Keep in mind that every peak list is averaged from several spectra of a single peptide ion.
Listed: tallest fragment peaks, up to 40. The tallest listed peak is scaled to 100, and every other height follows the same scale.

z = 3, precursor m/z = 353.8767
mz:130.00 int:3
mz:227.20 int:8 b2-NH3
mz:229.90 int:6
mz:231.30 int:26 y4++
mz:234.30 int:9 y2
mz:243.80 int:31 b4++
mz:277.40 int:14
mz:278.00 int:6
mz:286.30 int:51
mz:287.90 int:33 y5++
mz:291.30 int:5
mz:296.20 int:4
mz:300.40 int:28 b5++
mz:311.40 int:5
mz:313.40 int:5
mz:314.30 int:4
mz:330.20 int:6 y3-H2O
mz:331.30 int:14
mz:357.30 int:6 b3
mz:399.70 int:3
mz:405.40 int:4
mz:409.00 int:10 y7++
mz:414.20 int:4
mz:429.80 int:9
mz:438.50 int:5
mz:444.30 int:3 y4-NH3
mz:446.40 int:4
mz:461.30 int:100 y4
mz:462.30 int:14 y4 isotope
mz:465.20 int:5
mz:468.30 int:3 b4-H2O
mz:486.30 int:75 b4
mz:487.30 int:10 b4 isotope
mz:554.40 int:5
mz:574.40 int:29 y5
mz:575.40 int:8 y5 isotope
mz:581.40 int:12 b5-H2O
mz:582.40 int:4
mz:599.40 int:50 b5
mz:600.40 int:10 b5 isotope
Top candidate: SRLEILNSK, 99%
Mods: none
Calculated mass: 1058.6084 Da
Share of listed intensity explained: 75%
From protein: V-type proton ATPase subunit E (vma4, O13687)
Location: 79-87
Protein's organism: Schizosaccharomyces pombe
Residues the ladder does not order: S1-R2, L6-N7, S8-K9

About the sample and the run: Species sampled: Schizosaccharomyces pombe. The peptide ions were fragmented by CID. Low-resolution MS/MS; allow 0.5 m/z on fragment masses.